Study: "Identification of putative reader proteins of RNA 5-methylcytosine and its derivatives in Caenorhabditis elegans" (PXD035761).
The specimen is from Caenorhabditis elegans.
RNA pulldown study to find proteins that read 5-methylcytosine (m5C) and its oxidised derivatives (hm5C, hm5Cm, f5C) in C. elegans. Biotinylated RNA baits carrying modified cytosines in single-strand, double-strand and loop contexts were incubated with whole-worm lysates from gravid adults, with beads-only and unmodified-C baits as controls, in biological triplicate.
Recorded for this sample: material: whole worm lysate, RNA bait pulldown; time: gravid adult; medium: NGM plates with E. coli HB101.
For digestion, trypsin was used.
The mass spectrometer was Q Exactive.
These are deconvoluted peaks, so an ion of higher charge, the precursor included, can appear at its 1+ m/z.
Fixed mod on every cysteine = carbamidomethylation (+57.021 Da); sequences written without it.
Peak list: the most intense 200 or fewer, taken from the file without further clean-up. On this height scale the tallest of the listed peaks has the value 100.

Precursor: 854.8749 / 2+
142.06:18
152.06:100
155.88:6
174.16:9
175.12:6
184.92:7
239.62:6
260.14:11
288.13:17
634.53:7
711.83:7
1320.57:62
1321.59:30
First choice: TWTPFQFYSSECR
Conf.: 0.90
Mods: only the fixed ones; Chemical formula: C78H105N19O23S; Calculated mass: 1707.7351 Da; Precursor mass error: +0.1 ppm; Matched intensity: 34%; Cleavages seen: 3 of 12; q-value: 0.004; Protein match: Netrin unc-6 (unc-6, P34710); Residues the ladder does not order: T1-W2, P4-C12
Fragment matches: 1320.57 [y(10)], 288.13 [b(2)], 260.14 [a(2)], 175.12 [y(1)]